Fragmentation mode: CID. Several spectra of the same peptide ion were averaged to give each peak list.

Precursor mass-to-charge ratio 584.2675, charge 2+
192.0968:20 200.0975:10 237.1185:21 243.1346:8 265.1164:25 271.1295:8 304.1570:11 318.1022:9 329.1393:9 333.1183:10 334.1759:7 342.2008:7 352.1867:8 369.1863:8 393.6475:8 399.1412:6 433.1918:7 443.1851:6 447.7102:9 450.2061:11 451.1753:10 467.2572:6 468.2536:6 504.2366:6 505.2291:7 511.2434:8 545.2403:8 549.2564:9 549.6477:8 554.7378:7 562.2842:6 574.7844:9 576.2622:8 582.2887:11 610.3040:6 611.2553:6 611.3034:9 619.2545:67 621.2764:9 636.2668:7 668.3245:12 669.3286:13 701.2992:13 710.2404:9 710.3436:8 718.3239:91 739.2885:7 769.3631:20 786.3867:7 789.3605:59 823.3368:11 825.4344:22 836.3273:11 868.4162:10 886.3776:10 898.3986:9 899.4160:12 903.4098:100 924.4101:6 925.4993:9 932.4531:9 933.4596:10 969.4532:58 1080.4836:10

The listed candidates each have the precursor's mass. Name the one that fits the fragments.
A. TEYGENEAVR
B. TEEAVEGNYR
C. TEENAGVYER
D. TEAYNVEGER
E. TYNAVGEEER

(E)
b and y ions matched in the spectrum: 2 for A, 1 for B, 3 for C, 1 for D and 9 for E.

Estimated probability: 99%
Identified fragments:
237.1185 a2
265.1164 b2
304.1570 y2
433.1918 y3
443.1851 y8-H2O^2
450.2061 b4
549.2564 b5
619.2545 y5
701.2992 y6-NH3
718.3239 y6
789.3605 y7
886.3776 y8-NH3
903.4098 y8